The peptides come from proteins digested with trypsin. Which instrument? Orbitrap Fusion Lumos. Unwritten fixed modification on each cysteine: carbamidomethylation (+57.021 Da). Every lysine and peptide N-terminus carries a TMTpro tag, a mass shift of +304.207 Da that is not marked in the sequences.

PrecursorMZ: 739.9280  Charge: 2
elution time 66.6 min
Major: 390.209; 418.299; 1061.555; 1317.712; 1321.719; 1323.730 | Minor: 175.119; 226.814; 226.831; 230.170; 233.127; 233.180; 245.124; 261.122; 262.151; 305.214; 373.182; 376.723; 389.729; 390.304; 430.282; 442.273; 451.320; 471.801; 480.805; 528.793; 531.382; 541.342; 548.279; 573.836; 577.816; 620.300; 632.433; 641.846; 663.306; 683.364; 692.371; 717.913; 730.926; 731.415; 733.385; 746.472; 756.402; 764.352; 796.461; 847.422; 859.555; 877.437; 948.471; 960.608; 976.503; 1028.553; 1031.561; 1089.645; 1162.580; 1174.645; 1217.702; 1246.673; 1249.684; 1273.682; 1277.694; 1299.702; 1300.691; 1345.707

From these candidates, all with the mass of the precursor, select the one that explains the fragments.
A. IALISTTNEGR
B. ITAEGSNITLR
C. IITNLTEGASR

Candidate C: IITNLTEGASR.

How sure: 99%
Interpreted peaks:
y1+: 175.12
y2-NH3+: 245.12
y2+: 262.15
whole tag: 305.21
y4-NH3+: 373.18
y4+: 390.21
a1+: 390.30
b1+: 418.30
b2+: 531.38
y6+: 620.30
b3+: 632.43
p-H2O++: 730.93
p-NH3++: 731.42
y7+: 733.39
b4+: 746.47
y8+: 847.42
b5+: 859.56
y9+: 948.47
b6+: 960.61
y10+: 1061.56
b7+: 1089.65
b9+: 1217.70